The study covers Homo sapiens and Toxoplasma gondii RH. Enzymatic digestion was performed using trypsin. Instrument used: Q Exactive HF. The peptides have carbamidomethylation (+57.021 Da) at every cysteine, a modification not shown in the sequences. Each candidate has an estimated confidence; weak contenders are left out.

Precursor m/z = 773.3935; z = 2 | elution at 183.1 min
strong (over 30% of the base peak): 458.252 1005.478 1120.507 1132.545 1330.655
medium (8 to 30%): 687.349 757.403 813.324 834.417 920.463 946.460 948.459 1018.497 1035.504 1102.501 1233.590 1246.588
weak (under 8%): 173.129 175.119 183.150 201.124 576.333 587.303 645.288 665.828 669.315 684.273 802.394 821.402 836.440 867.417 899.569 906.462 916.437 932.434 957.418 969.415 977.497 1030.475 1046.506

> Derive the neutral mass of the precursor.
1544.772 Da, found by subtracting 1.00728 from the m/z and multiplying the difference by 2.

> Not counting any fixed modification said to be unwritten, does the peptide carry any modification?
No modification to report.

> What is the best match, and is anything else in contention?
SLVNPDYALDPWR (confidence 0.98)

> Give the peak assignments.
mz,ion
173.13,a2
175.12,y1
201.12,b2
458.25,y3
757.40,y6
920.46,y7
1132.55,y9
1246.59,y10
Looks chimeric with: TIPIDGNFFTYTR (2+), giving y5 687.35, y6 834.42, y7 948.46, y8 1005.48, y9 1120.51, y10 1233.59